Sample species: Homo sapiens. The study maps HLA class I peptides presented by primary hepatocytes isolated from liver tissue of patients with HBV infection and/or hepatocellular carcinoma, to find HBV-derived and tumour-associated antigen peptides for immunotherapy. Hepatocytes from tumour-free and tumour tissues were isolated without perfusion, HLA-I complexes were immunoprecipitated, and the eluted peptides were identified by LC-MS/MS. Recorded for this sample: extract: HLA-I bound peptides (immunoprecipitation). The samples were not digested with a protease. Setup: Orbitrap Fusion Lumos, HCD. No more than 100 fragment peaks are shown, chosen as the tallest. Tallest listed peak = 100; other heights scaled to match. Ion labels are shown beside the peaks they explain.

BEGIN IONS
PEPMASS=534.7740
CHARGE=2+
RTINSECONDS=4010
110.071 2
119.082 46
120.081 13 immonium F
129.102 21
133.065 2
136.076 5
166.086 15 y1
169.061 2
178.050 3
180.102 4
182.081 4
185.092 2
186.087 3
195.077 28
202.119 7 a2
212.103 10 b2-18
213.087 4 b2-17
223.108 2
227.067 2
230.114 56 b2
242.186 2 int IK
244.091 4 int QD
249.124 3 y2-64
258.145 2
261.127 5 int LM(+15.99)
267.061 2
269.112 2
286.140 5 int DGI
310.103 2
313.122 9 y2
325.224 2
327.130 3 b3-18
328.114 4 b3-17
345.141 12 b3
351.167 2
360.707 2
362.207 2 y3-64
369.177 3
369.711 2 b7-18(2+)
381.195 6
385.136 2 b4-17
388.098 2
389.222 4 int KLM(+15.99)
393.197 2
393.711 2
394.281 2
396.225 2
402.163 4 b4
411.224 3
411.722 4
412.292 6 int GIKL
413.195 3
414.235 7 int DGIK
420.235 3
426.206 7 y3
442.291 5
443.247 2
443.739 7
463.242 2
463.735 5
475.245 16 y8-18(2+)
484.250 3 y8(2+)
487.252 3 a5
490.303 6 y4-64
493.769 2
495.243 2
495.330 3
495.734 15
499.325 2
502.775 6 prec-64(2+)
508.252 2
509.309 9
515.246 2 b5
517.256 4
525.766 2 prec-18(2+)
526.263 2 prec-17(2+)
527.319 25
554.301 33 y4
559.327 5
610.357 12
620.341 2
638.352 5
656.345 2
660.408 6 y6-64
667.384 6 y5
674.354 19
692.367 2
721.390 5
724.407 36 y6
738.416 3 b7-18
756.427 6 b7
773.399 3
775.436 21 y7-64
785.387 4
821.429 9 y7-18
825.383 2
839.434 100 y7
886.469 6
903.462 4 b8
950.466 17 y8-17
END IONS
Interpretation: TQDGIKLM(+15.99)F
Estimated probability: 0.99
Chemical formula: C47H77N11O15S; Theoretical neutral mass: 1067.5321 Da; Explained intensity: 59%; From protein: Phagosome assembly factor 1 (PHAF1, Q9BSU1); Position in protein: 61-69; Measured neutral mass: 1067.533 Da